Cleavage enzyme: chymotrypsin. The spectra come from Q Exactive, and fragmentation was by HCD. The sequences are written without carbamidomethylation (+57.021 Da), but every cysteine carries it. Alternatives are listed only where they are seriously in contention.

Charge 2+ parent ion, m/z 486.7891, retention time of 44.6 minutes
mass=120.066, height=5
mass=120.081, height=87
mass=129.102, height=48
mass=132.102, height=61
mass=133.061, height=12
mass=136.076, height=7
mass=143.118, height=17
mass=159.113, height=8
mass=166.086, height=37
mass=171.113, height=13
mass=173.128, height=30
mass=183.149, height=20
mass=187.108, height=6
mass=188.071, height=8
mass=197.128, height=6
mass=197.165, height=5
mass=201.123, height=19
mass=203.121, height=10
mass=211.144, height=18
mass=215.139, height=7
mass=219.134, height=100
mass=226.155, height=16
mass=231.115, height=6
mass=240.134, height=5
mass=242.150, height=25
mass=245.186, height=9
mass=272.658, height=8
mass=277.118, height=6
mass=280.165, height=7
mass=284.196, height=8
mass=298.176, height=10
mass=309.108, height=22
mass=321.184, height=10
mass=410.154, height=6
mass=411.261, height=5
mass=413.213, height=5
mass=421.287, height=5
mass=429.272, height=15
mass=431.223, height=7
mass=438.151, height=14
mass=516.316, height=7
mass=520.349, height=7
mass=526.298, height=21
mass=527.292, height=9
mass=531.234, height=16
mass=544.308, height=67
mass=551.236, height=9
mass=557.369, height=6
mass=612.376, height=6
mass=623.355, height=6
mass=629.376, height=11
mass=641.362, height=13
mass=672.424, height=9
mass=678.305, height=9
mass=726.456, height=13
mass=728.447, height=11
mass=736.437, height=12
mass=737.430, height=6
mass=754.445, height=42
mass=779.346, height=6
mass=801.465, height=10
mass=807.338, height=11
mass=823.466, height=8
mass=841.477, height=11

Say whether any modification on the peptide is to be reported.
No, there is none to report.

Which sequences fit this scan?
KSNTLPISL
Estimated confidence: secure

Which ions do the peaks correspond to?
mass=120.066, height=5 ?
mass=120.081, height=87 ?
mass=129.102, height=48 ?
mass=132.102, height=61 y1
mass=133.061, height=12 ?
mass=136.076, height=7 ?
mass=143.118, height=17 ?
mass=159.113, height=8 ?
mass=166.086, height=37 ?
mass=171.113, height=13 ?
mass=173.128, height=30 ?
mass=183.149, height=20 internal LP-CO
mass=187.108, height=6 ?
mass=188.071, height=8 ?
mass=197.128, height=6 internal TL-H2O
mass=197.165, height=5 ?
mass=201.123, height=19 y2-H2O
mass=203.121, height=10 ?
mass=211.144, height=18 internal LP
mass=215.139, height=7 internal TL
mass=219.134, height=100 y2
mass=226.155, height=16 ?
mass=231.115, height=6 ?
mass=240.134, height=5 ?
mass=242.150, height=25 ?
mass=245.186, height=9 ?
mass=272.658, height=8 b5++
mass=277.118, height=6 ?
mass=280.165, height=7 internal PIS-H2O
mass=284.196, height=8 ?
mass=298.176, height=10 internal PIS
mass=309.108, height=22 ?
mass=321.184, height=10 b6++
mass=410.154, height=6 ?
mass=411.261, height=5 y4-H2O
mass=413.213, height=5 b4-H2O
mass=421.287, height=5 ?
mass=429.272, height=15 y4
mass=431.223, height=7 b4
mass=438.151, height=14 ?
mass=516.316, height=7 a5
mass=520.349, height=7 ?
mass=526.298, height=21 b5-H2O
mass=527.292, height=9 ?
mass=531.234, height=16 ?
mass=544.308, height=67 b5
mass=551.236, height=9 ?
mass=557.369, height=6 ?
mass=612.376, height=6 ?
mass=623.355, height=6 b6-H2O
mass=629.376, height=11 ?
mass=641.362, height=13 b6
mass=672.424, height=9 ?
mass=678.305, height=9 ?
mass=726.456, height=13 ?
mass=728.447, height=11 ?
mass=736.437, height=12 b7-H2O
mass=737.430, height=6 ?
mass=754.445, height=42 b7
mass=779.346, height=6 ?
mass=801.465, height=10 ?
mass=807.338, height=11 ?
mass=823.466, height=8 b8-H2O
mass=841.477, height=11 b8

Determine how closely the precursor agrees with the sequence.
The m/z calculates to 486.7898, so the error is -1.5 ppm.

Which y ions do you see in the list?
y1, y2 and y4.

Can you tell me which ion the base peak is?
The ion y2 accounts for m/z 219.134: the last 2 residues (SL), charge 1+.

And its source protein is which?
Leucine-rich PPR motif-containing protein, mitochondrial (LRPPRC, P42704), residues 529 to 537.